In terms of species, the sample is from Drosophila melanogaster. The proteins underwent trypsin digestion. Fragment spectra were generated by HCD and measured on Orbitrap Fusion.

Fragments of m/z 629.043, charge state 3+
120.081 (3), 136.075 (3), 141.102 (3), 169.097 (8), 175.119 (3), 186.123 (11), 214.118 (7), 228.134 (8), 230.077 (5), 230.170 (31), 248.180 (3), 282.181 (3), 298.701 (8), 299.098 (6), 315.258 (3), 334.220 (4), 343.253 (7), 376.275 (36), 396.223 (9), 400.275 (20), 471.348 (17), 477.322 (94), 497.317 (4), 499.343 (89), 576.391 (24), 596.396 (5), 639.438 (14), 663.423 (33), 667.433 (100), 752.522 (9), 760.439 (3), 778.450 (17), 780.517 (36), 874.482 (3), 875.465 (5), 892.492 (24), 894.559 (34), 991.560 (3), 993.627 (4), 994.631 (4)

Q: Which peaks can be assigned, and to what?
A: 376.275 = y1 | 477.322 = y2 | 576.391 = y3 | 663.423 = y4 | 778.450 = y5 | 892.492 = y6 | 991.560 = y7 | 343.253 = b1 | 400.275 = b2 | 499.343 = b3 | 596.396 = b4 | 667.433 = b5 | 780.517 = b6 | 894.559 = b7 | 993.627 = b8 | 760.439 = y5-H2O | 874.482 = y6-H2O | 875.465 = y6-NH3 | 315.258 = a1 | 471.348 = a3 | 639.438 = a5 | 752.522 = a6 | 141.102 = int(PA-CO) | 169.097 = int(PA) | 186.123 = int(NV-CO) | 214.118 = int(NV) | 228.134 = int(IN) | 230.077 = int(ND) | 282.181 = int(PAI) | 396.223 = int(PAIN) | 230.170 = cleaved tag | 994.631 = b8 iso1

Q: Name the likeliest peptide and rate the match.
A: (tmt)-LGVPAINVNDSVTK(tmt)
Estimated confidence: 0.99

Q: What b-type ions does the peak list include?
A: b1, b2, b3, b4, b5, b6, b7 and b8.

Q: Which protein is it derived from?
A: Adenosylhomocysteinase (Ahcy, Q27580), residues 173 to 186.

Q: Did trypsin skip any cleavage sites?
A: Missed cleavages: none.